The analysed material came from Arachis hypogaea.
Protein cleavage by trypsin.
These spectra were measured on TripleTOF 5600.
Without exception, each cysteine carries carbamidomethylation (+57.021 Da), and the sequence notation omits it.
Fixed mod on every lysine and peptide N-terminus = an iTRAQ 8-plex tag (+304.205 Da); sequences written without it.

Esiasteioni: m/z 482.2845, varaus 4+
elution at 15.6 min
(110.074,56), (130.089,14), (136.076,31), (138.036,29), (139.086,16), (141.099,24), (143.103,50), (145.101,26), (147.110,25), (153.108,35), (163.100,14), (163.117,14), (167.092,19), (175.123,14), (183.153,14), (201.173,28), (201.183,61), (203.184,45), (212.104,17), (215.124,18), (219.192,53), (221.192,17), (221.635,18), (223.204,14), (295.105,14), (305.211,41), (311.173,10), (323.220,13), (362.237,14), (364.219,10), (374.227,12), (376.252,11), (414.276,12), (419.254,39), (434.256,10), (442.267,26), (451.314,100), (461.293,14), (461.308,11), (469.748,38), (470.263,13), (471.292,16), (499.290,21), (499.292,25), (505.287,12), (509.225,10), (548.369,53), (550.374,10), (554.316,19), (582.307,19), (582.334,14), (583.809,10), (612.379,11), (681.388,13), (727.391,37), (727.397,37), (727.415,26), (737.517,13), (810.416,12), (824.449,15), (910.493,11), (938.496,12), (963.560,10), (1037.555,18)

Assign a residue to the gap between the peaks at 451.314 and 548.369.
The distance between the peaks is 97.055, which fits the residue mass of proline (P), 97.053.

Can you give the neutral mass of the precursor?
1925.109 Da, which is the difference m/z − 1.00728 multiplied by 4.

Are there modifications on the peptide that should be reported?
No, none to report.

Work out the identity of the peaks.
451.31 y1 | 548.37 y2 | 442.27 b1 | 221.64 b1^2 | 499.29 b2 | 612.38 b3 | 727.40 b4 | 824.45 b5 | 938.50 b6 | 469.75 b6^2 | 1037.56 b7 | 583.81 b8^2 | 681.39 b10-NH3^2 | 414.28 a1 | 471.29 a2 | 910.49 a6 | 963.56 parent^2 | 311.17 internal PNV | 110.07 imm(H) | 305.21 tag ion

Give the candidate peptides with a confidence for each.
HGLDPNVEIVPK (confidence 99%)

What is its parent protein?
BAT2 N-terminal domain-containing protein (Ahy_A01g002109, A0A445EQD9), residues 43 to 54 (other genes whose proteins hold it: 1).

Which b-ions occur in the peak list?
b1, b2, b3, b4, b5, b6, b7 and b8.